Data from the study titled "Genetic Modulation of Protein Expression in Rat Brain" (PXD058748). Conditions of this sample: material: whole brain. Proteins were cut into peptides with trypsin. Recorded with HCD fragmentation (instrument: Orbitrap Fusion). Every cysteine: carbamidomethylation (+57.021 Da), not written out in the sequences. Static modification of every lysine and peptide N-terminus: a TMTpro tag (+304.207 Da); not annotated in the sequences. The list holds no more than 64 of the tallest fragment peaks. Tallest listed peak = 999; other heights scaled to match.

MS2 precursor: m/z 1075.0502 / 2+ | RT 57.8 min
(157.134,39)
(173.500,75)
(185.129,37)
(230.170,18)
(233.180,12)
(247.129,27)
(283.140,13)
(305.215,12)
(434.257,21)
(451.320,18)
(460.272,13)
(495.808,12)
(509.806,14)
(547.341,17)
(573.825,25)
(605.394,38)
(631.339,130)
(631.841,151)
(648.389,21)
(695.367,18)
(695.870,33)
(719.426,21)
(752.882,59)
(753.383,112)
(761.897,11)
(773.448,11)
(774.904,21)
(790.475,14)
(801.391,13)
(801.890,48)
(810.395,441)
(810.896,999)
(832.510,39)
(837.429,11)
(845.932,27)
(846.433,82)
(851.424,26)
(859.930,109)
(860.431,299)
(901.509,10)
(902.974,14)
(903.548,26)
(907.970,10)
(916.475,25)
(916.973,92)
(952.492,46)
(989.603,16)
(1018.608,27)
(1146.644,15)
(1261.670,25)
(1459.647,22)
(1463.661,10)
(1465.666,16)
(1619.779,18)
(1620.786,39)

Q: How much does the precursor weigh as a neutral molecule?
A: First m/z − 1.00728, then × 2: 2148.086 Da.

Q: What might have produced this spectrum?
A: SRLEQVEDQDDVIALD (99%)

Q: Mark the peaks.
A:
mz,ion
810.395,b11(2+)
631.841,b8(2+) M+1
631.339,b8(2+)
859.930,b12(2+)
752.882,b10(2+)
801.890,b11-17(2+)
247.129,y2
851.424,b12-17(2+)
916.475,b13(2+)
1261.670,b8
695.367,b9(2+)
1619.779,b11
1146.644,b7
790.475,b4
801.391,b11-18(2+)
305.215,whole tag
773.448,b4-17
901.509,b5-17

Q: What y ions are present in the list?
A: y2.

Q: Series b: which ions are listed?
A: b4, b7, b8, b9, b10, b11, b12 and b13.

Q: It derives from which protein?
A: SUMO-activating enzyme subunit 2 (Uba2, B1WC32), residues 624 to 639.